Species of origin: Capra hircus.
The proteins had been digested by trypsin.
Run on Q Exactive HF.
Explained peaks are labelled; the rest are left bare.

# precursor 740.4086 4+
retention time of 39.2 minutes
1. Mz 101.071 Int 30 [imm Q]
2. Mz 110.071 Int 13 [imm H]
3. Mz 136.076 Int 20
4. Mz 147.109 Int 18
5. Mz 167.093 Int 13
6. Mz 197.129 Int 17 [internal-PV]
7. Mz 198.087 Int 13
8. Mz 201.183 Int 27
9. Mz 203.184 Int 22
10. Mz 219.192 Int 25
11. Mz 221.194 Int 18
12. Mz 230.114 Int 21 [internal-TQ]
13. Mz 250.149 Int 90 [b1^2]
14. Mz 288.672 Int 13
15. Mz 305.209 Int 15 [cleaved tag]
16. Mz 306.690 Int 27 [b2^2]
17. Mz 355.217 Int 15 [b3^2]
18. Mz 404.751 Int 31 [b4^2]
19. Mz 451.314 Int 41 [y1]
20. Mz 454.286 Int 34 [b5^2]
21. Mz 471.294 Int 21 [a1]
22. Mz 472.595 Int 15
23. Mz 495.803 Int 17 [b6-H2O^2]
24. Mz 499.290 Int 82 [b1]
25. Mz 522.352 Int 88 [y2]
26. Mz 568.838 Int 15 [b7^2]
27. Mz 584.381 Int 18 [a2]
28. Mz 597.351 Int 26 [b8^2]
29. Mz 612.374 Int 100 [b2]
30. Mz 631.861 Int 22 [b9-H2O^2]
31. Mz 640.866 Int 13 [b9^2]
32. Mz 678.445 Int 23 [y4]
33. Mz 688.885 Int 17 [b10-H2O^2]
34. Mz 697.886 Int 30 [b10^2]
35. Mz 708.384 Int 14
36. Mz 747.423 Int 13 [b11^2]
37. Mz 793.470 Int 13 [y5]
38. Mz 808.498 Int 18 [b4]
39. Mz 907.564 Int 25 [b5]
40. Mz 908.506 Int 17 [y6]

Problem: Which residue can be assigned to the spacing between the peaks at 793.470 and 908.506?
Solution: Difference 115.036, in line with aspartate (D) (residue mass 115.027).

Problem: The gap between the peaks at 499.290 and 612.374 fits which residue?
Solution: gap=113.084; residue=leucine or isoleucine (L/I); residue mass=113.084

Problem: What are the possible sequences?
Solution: [+304.2054]-H[+57.0215]IPVVTQGSNVQSLTQDDGVAK[+304.2054]
Confidence in the match: 0.90

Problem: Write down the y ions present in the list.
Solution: y1, y2, y4, y5 and y6.